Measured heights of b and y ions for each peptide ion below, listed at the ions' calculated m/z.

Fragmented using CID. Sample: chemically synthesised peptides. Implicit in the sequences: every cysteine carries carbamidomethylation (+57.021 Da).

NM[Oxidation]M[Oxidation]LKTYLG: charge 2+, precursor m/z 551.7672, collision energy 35
189.123=16 [y2];
262.086=10 [b2];
325.654=5 [b5++];
347.710=6 [y6++];
352.187=3 [y3];
376.177=2 [b6++];
409.121=9 [b3];
421.228=4 [y7++];
453.234=7 [y4];
457.709=42 [b7++];
494.746=14 [y8++];
514.251=100 [b8++];
522.205=39 [b4];
581.329=15 [y5];
650.300=13 [b5];
694.413=9 [y6];
751.348=14 [b6];
841.449=22 [y7];
914.411=71 [b7]

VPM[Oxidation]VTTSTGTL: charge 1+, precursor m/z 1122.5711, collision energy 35
344.164=67 [b3];
391.219=4 [y4];
443.232=35 [b4];
478.251=4 [y5];
544.280=50 [b5];
579.298=12 [y6];
645.328=58 [b6];
680.346=29 [y7];
732.360=27 [b7];
779.415=42 [y8];
833.407=35 [b8];
890.429=60 [b9];
926.450=19 [y9];
991.477=100 [b10];
1023.503=62 [y10]

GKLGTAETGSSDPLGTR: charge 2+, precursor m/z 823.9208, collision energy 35
299.208=2 [b3];
333.188=2 [y3];
457.277=3 [b5];
528.314=3 [b6];
543.325=100 [y5];
595.786=1 [y12++];
601.288=1 [b13++];
646.310=2 [y13++];
657.357=8 [b7];
658.352=6 [y6];
731.363=9 [y15++];
736.865=1 [b16++];
745.384=5 [y7];
758.404=6 [b8];
795.410=5 [y16++];
815.426=16 [b9];
832.416=4 [y8];
889.437=15 [y9];
902.458=3 [b10];
989.490=4 [b11];
990.485=23 [y10];
1104.517=73 [b12];
1119.528=13 [y11];
1190.565=13 [y12];
1291.612=4 [y13];
1314.654=3 [b14];
1348.634=12 [y14];
1461.718=4 [y15];
1472.723=1 [b16]

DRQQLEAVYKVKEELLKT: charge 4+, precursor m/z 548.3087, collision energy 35
248.160=5 [y2];
264.630=7 [b4++];
272.135=4 [b2];
321.172=10 [b5++];
361.245=3 [y3];
363.229=3 [y9+++];
385.693=9 [b6++];
400.194=8 [b3];
417.583=20 [y10+++];
421.212=8 [b7++];
430.758=2 [y7++];
450.606=11 [y11+++];
470.746=5 [b8++];
474.329=47 [y4];
480.292=4 [y8++];
486.940=2 [b12+++];
517.299=6 [y13+++];
528.253=72 [b4];
529.954=18 [b13+++];
552.278=2 [b9++];
554.994=6 [y14+++];
572.969=4 [b14+++];
597.680=2 [y15+++];
603.371=5 [y5];
610.663=1 [b15+++];
616.325=10 [b10++];
625.871=36 [y10++];
640.366=2 [y16+++];
641.337=40 [b5];
648.358=6 [b16+++];
665.859=4 [b11++];
675.406=29 [y11++];
691.056=82 [b17+++];
692.400=8 [y17+++];
710.924=72 [y12++];
729.907=8 [b12++];
732.414=4 [y6];
770.379=21 [b6];
775.445=100 [y13++];
794.428=2 [b13++];
831.987=13 [y14++];
841.416=19 [b7];
858.949=2 [b14++];
860.509=4 [y7];
915.491=4 [b15++];
940.485=6 [b8];
959.577=4 [y8];
972.033=23 [b16++];
1087.672=1 [y9];
1103.548=4 [b9]

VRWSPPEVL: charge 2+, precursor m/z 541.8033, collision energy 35
231.170=12 [y2];
256.177=1 [b2];
362.200=1 [b6++];
426.722=10 [b7++];
457.266=5 [y4];
476.256=100 [b8++];
529.288=21 [b4];
554.318=21 [y5];
626.341=1 [b5];
827.430=2 [y7];
852.436=32 [b7];
951.505=8 [b8]

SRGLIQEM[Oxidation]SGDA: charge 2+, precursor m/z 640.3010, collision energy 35
205.082=2 [y2];
244.140=3 [b2];
349.135=8 [y4];
414.246=16 [b4];
466.237=3 [b8++];
496.171=12 [y5];
509.753=5 [b9++];
527.330=71 [b5];
538.264=9 [b10++];
595.777=100 [b11++];
596.785=53 [y11++];
625.213=22 [y6];
655.389=40 [b6];
753.272=34 [y7];
784.431=21 [b7];
866.356=9 [y8];
931.467=28 [b8];
1018.499=8 [b9];
1036.462=8 [y10];
1075.520=7 [b10]

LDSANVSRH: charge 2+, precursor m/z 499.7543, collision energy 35
156.077=20 [y1];
229.118=4 [b2];
306.664=9 [y5++];
312.178=5 [y2];
316.150=5 [b3];
342.183=4 [y6++];
385.699=100 [y7++];
387.187=4 [b4];
399.210=43 [y3];
422.220=3 [b8++];
443.212=23 [y8++];
600.299=6 [b6];
612.321=23 [y5];
683.358=6 [y6];
770.390=19 [y7];
843.432=32 [b8];
885.417=3 [y8]

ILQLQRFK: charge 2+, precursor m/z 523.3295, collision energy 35
227.175=20 [b2];
294.181=8 [y2];
355.234=28 [b3];
376.742=4 [b6++];
410.245=77 [y6++];
450.282=30 [y3];
466.787=100 [y7++];
468.318=7 [b4];
578.341=54 [y4];
596.377=2 [b5];
691.425=89 [y5];
752.478=17 [b6];
819.484=88 [y6];
899.546=18 [b7];
932.568=7 [y7]